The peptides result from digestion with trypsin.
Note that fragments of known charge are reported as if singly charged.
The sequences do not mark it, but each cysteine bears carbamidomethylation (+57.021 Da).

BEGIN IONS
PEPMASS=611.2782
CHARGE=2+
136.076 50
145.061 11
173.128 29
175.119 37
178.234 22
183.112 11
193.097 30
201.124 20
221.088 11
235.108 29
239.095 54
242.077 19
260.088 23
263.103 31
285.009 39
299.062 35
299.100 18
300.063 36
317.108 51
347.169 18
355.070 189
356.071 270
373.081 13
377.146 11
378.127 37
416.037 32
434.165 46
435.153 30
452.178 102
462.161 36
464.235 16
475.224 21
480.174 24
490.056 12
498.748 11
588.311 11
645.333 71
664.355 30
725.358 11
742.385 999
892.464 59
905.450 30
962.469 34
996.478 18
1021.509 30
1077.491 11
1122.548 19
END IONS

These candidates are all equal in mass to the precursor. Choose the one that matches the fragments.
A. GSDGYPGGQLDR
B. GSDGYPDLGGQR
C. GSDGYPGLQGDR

Option C. b and y ions matched in the spectrum: 11 for A, 10 for B and 13 for C.

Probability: 99%
Ions assigned:
  175.119 y1
  347.169 y3
  475.224 y4
  588.311 y5
  645.333 y6
  742.385 y7
  905.450 y8
  962.469 y9
  1077.491 y10
  145.061 b2
  260.088 b3
  317.108 b4
  480.174 b5
  725.358 y7-NH3
  242.077 b3-H2O
  299.100 b4-H2O
  462.161 b5-H2O
  452.178 a5
  136.076 immonium Y